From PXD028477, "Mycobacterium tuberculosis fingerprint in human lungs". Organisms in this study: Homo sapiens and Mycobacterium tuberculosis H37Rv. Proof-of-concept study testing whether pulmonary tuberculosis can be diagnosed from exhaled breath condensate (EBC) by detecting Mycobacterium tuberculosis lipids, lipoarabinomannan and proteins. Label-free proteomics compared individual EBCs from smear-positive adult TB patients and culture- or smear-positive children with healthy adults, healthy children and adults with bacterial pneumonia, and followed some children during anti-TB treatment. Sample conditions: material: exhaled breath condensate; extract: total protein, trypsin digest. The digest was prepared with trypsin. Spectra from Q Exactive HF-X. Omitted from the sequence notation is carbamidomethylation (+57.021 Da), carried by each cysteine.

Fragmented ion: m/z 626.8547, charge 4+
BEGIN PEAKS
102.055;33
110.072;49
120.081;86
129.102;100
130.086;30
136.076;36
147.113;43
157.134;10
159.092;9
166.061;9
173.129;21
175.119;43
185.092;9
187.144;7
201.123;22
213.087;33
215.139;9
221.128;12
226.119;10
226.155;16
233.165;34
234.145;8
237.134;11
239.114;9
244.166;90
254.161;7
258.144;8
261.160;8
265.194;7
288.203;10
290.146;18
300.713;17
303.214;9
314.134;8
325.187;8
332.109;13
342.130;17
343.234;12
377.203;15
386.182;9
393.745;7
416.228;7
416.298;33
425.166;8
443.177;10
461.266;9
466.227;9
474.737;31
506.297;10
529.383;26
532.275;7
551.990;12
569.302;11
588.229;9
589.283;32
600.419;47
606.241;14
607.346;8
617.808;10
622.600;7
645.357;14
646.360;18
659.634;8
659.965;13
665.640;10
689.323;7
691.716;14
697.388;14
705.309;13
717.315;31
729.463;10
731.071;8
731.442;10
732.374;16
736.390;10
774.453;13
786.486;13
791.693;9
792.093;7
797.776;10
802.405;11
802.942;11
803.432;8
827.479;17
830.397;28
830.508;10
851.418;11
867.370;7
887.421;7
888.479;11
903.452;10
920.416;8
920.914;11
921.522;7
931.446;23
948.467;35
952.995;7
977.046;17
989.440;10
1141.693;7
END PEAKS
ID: ISLTHSLTRVPINDGNGEAILKR
Confidence: almost certain, 99%
Close rivals: none close
Modifications: none | Elemental formula: C108H186N34O34 | Theoretical neutral mass: 2503.3871 Da | Intensity explained: 25% | Bond coverage: 13 of 22 | Protein: Complement C3 (C3, Q2UVX4) | Residues: 281-303 | Measured neutral mass: 2503.390 Da
Matched peaks: {"immonium E": 102.06, "immonium H": 110.07, "a_2": 173.13, "y_1": 175.12, "b_2": 201.12, "y_4^2+": 265.19, "y_5^2+": 300.71, "y_2": 303.21, "internal PIN": 325.19, "y_7^2+": 393.75, "y_3": 416.30, "y_4": 529.38, "y_5": 600.42, "precursor-17^4+": 622.60, "y_19^3+": 697.39, "y_6": 729.46, "y_20^3+": 731.07, "y_7": 786.49, "y_22^3+": 797.78, "b_15^2+": 802.94, "b_17^2+": 888.48, "b_18^2+": 953.00, "y_18^2+": 977.05}